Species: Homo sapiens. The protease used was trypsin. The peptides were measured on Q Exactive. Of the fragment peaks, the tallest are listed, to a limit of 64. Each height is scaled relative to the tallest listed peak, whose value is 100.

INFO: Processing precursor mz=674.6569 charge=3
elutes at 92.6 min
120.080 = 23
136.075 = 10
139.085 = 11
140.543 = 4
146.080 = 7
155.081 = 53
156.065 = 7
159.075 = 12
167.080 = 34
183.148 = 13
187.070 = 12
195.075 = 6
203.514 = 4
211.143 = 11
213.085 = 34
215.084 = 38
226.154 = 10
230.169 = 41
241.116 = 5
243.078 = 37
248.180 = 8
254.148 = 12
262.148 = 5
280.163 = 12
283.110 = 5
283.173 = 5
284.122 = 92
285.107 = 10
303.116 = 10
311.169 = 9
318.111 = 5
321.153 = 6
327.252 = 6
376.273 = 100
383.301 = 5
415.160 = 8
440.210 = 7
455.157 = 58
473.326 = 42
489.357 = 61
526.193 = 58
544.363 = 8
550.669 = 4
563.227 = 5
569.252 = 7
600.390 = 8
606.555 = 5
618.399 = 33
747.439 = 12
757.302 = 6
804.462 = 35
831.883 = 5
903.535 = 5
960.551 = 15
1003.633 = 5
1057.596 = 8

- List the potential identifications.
    [Acetyl]-S[Phospho]MPDAMPLPGVGEELK[TMT6plex] (99%)

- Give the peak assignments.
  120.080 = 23 ?
136.075 = 10 ?
139.085 = 11 ?
140.543 = 4 ?
146.080 = 7 ?
155.081 = 53 int(PG)
156.065 = 7 ?
159.075 = 12 int(DA-CO)
167.080 = 34 ?
183.148 = 13 int(PL-CO)
187.070 = 12 int(DA)
195.075 = 6 ?
203.514 = 4 ?
211.143 = 11 int(PL)
213.085 = 34 int(PD)
215.084 = 38 ?
226.154 = 10 ?
230.169 = 41 whole tag
241.116 = 5 ?
243.078 = 37 b2-H3PO4
248.180 = 8 ?
254.148 = 12 int(PGV)
262.148 = 5 ?
280.163 = 12 ?
283.110 = 5 ?
283.173 = 5 ?
284.122 = 92 int(PDA)
285.107 = 10 ?
303.116 = 10 ?
311.169 = 9 int(PGVG)
318.111 = 5 int(DAM)
321.153 = 6 ?
327.252 = 6 ?
376.273 = 100 y1
383.301 = 5 ?
415.160 = 8 int(MPDA)
440.210 = 7 int(PGVGE)
455.157 = 58 b4-H3PO4
473.326 = 42 ?
489.357 = 61 y2
526.193 = 58 b5-H3PO4
544.363 = 8 ?
550.669 = 4 ?
563.227 = 5 ?
569.252 = 7 int(PGVGEE)
600.390 = 8 y3-H2O
606.555 = 5 ?
618.399 = 33 y3
747.439 = 12 y4
757.302 = 6 ?
804.462 = 35 y5
831.883 = 5 ?
903.535 = 5 y6
960.551 = 15 y7
1003.633 = 5 ?
1057.596 = 8 y8

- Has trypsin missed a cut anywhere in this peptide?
  Missed sites: 0.

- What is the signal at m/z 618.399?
  The identity of the m/z 618.399 peak is y3: the last 3 residues (ELK), charge 1+.

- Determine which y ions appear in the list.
  y1, y2, y3, y4, y5, y6, y7 and y8.

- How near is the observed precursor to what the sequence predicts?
  Calculated m/z: 674.6557; error: +1.7 ppm.